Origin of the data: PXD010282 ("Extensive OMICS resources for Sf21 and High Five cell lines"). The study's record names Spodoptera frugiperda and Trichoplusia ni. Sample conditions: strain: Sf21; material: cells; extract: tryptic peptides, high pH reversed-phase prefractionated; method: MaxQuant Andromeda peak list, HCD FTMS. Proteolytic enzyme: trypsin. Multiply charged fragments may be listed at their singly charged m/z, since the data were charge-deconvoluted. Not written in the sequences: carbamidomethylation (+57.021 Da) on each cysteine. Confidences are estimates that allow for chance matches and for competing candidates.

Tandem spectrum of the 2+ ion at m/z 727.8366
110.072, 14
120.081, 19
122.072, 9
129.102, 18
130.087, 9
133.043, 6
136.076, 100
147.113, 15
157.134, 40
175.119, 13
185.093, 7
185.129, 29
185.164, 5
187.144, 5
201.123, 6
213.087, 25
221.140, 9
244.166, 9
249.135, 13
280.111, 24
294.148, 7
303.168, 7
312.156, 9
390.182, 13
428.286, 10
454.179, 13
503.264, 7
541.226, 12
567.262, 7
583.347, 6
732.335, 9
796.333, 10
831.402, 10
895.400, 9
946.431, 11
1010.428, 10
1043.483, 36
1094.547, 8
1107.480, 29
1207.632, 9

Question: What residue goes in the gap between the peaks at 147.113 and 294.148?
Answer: Observed difference: 147.035. Matching residue: methionine (M) with oxidation. Residue mass: 147.035.

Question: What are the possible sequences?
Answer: AIYPDVNDICM(+15.99)K, probability 99%

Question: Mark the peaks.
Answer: 129.10 y1-H2O | 130.09 y1-NH3 | 133.04 imm C(cam) | 136.08 imm Y | 147.11 y1 | 157.13 a2 | 185.09 internal PD-CO | 185.13 b2 | 213.09 internal PD | 294.15 y2 | 312.16 internal PDV | 390.18 y3-CH4SO | 454.18 y3 | 503.26 y4-CH4SO | 541.23 internal PDVND | 567.26 y4 | 732.34 y6-CH4SO | 796.33 y6 | 831.40 y7-CH4SO | 895.40 y7 | 946.43 y8-CH4SO | 1010.43 y8 | 1043.48 y9-CH4SO | 1107.48 y9

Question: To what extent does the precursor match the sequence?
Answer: m/z (calc) = 727.8363; error = +0.3 ppm.